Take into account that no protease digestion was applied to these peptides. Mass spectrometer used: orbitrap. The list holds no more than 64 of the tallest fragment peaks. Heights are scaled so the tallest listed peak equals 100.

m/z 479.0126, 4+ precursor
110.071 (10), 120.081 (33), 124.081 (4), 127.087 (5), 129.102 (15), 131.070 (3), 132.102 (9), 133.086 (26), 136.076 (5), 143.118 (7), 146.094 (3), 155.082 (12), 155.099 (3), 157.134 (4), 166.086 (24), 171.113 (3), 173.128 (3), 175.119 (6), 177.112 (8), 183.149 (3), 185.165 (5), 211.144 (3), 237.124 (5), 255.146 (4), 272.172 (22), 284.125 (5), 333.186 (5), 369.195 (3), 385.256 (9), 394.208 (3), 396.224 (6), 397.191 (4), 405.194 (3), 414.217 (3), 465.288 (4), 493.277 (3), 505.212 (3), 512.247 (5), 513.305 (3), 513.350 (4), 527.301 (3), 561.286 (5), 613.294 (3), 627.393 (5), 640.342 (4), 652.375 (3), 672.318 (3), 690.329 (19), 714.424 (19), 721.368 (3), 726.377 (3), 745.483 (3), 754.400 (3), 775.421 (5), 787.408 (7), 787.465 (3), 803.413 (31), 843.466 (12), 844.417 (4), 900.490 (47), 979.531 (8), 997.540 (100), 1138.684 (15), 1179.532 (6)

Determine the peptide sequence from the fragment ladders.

Precursor m/z = 479.0126, charge = 4+, neutral mass = 1912.021 Da.

Reading the y ions from the C-terminus, with water plus a proton (19.018) as the start:
y1 175.119: +156.101 = R
y2 272.172: +97.053 = P
y3 385.256: +113.084 = L/I
y4 513.350: +128.094 = K
y5 627.393: +114.043 = N
y6 714.424: +87.031 = S
y7 843.466: +129.042 = E
y8 900.490: +57.024 = G
y9 997.540: +97.050 = P
The gap from the last y ion to the whole peptide (MH+) is 915.49, which corresponds to a gap (residues unknown)

b series, reading in from the N-terminus, initial value a proton (1.007):
b 414.217: +413.210 = a gap (residues unknown)
b 561.286: +147.069 = F
b 690.329: +129.043 = E
b 803.413: +113.084 = L/I

Across the two ladders, b 803.413 to the complement of y 997.540: 113.08 = L/I

These singly charged ions give only part of the sequence: [413.210]FELLPGESNKLPR. L = Leu or Ile.

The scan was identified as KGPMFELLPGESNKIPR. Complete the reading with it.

413.210: KGPM, 413.210 by calculation
Calculated mass 1912.024 Da; observed 1912.021 Da.

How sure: confident
Peak identities: immonium F (120.081); int GP-CO (127.087); b3-H2O++ (133.086); int GP (155.082); y1 (175.119); int LP-CO (183.149); int LP (211.144); y2-NH3 (255.146); y2 (272.172); int PGE (284.125); y9+++ (333.186); y3 (385.256); b4-NH3 (397.191); b4 (414.217); int PMFE (505.212); y4 (513.350); b5 (561.286); int PGESNK (613.294); y5 (627.393); b6-H2O (672.318); b6 (690.329); y6 (714.424); a7 (775.421); b7 (803.413); y7 (843.466); y8 (900.490); y9-H2O (979.531); y9 (997.540)